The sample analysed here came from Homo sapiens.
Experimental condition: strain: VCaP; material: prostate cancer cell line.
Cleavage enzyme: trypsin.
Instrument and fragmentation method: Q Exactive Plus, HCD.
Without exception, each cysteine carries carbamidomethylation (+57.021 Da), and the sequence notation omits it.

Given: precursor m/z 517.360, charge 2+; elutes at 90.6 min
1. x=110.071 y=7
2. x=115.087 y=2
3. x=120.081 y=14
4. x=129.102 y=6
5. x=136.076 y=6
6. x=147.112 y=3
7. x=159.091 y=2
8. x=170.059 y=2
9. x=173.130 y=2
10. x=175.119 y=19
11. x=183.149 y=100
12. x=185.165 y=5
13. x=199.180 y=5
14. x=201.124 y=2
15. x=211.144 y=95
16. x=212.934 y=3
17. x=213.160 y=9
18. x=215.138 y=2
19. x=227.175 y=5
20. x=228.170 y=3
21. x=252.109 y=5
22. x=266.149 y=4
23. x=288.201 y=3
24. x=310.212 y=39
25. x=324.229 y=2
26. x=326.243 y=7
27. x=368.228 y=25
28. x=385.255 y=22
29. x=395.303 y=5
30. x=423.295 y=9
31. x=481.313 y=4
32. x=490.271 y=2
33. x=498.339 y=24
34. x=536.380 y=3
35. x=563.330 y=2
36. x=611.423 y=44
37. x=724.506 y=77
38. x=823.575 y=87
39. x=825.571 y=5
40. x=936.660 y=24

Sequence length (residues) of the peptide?
It contains 9 residues.

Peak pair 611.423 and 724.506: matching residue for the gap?
A gap of 113.083 fits leucine or isoleucine (L/I), residue mass 113.084.

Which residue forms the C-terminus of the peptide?
Arginine, symbol R.

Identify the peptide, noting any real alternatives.
PLVLLIPLR - 99%

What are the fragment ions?
175.119 (y1), 183.149 (a2), 185.165 (internal-LV-CO), 199.180 (internal-LL-CO), 211.144 (b2), 213.160 (internal-LV), 227.175 (internal-LL), 288.201 (y2), 310.212 (b3), 324.229 (internal-LIP), 326.243 (internal-LVL), 368.228 (y3-NH3), 385.255 (y3), 395.303 (a4), 423.295 (b4), 481.313 (y4-NH3), 498.339 (y4), 536.380 (b5), 611.423 (y5), 724.506 (y6), 823.575 (y7), 936.660 (y8)

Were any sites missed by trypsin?
Count: 0.

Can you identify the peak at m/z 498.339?
m/z 498.339: y4, the last 4 residues (IPLR), charge 1+.

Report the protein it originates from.
Cysteine protease ATG4B (ATG4B, Q9Y4P1), residues 221 to 229.

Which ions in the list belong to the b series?
b2, b3, b4 and b5.